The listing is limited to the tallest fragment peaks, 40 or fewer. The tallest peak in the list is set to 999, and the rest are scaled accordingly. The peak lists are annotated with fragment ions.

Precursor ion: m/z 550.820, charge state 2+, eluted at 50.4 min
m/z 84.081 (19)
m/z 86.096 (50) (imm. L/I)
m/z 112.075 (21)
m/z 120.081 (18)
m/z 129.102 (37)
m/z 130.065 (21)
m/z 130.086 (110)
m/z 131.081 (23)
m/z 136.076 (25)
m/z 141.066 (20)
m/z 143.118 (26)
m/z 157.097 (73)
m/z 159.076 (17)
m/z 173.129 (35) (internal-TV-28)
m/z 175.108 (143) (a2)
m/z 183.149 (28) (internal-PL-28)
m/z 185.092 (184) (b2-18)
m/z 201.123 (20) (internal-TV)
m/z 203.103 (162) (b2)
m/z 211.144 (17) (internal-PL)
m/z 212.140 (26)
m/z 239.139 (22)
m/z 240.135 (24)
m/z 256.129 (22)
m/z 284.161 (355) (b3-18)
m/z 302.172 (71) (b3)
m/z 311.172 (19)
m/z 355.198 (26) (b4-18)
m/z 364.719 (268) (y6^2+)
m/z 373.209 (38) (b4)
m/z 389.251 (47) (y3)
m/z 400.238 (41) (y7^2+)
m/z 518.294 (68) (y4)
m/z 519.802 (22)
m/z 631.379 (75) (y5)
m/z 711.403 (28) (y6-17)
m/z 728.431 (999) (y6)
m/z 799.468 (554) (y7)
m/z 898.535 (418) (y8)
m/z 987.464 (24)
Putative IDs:
#1 TTVAPLETIR 0.99
Mods: none
Elemental formula: C48H85N13O16
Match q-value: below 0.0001
Species: Pisum sativum
Measured neutral mass: 1099.625 Da

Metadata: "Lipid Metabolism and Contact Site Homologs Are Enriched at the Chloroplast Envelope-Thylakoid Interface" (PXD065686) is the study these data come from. The analysed material came from Lathyrus oleraceus. Sample details: material: chloroplast membrane fraction; extract: sucrose gradient membrane fraction, in-gel tryptic digest. The protein sample was treated with trypsin for digestion. The mass spectrometer used for acquisition was Orbitrap Eclipse.